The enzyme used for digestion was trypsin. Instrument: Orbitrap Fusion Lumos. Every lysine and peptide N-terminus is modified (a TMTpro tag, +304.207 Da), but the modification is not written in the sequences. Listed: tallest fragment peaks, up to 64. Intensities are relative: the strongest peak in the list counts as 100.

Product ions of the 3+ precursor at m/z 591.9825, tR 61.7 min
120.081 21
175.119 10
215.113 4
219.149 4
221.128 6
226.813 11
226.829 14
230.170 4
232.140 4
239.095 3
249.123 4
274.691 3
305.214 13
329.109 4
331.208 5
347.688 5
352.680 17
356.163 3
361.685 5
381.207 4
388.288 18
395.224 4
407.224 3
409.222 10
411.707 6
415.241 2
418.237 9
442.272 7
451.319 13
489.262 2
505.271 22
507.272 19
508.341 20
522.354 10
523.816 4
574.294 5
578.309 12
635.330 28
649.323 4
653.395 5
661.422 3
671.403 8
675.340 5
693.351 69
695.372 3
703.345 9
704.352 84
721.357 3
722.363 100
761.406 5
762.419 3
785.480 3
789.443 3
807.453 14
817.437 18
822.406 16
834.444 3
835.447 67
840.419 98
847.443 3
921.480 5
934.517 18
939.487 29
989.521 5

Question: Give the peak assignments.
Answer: imm F 120.081, y1 175.119, y2-NH3 215.113, internal FT-CO 221.128, y2 232.140, internal FT 249.123, cleaved tag 305.214, y3 331.208, y8-H2O++ 411.707, y4 418.237, b2-H2O 489.262, y5 505.271, b2 507.272, y6-H2O 574.294, b3 578.309, b4 635.330, y7-H2O 675.340, y7 693.351, b5-H2O 704.352, b5 722.363, a6 807.453, b6-H2O 817.437, y8-H2O 822.406, b6 835.447, y8 840.419, y9-H2O 921.480, b7 934.517, y9 939.487

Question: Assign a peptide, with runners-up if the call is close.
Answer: SDAGSLVFTSSSVGR 0.99

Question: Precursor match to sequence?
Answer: Using the theoretical m/z of 591.9816, one obtains an error of +1.5 ppm.

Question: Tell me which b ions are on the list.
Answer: b2, b3, b4, b5, b6 and b7.

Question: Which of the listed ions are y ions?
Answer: y1, y2, y3, y4, y5, y7, y8 and y9.